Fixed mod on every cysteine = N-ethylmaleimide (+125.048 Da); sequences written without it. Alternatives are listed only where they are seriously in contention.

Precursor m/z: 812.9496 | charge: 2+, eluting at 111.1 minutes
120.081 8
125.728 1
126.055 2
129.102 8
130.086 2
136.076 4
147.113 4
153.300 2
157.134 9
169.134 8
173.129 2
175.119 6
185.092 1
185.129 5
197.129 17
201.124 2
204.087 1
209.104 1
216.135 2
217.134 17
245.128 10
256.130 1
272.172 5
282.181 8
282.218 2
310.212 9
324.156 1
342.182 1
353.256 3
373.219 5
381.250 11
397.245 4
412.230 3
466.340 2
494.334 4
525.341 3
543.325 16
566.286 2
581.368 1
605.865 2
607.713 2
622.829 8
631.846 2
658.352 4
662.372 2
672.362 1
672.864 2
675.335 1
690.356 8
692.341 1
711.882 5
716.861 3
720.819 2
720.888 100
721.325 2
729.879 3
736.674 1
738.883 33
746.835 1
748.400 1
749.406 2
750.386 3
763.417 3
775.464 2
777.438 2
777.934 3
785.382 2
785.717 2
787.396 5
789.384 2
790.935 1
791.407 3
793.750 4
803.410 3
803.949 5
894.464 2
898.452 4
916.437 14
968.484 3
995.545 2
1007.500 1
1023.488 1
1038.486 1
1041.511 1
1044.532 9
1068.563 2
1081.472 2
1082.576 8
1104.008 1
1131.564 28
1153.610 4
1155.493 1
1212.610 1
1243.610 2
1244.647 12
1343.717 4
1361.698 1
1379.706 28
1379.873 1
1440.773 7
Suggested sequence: ALPVISKEEN(+0.98)GITPR
ID confidence: 99%
PTMs: deamidation on N10
Molecular formula: C71H121N19O24
Theoretical neutral mass: 1623.8832 Da
Precursor error: +0.9 ppm
Explained intensity: 60%
Cleavages seen: 13 of 14
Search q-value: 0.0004
Taxon: Drosophila melanogaster
Measured neutral mass: 1623.885 Da
Fragment ions:
y1	175.119
y2	272.172
y3	373.219
y5	543.325
y6	658.352
y7	787.396
y8	916.437
y9	1044.532
y10	1131.564
y10^2+	566.286
y11	1244.647
y11^2+	622.829
y12	1343.717
y12^2+	672.362
y13	1440.773
y13^2+	720.888
y14^2+	777.438
b2	185.129
b3	282.181
b4	381.250
b5	494.334
b6	581.368
b10	1082.576
y13-18^2+	711.882
a2	157.134
a4	353.256
a5	466.340
precursor-18^2+	803.949
int PV-28	169.134
int IS-28	173.129
int PV	197.129
int IS	201.124
int SK	216.135
int LPV	310.212
int PVIS	397.245
int PVISK	525.341
y12^2+ iso1	672.864
y14^2+ iso1	777.934

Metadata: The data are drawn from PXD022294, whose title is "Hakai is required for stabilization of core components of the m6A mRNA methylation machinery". Sample origin: Drosophila melanogaster. Conditions of this sample: strain: S2R+; material: cells; genotype: control knockdown (lacZ dsRNA). Digestion of the proteins employed trypsin. The instrument was Q Exactive Plus, and the fragmentation method was HCD.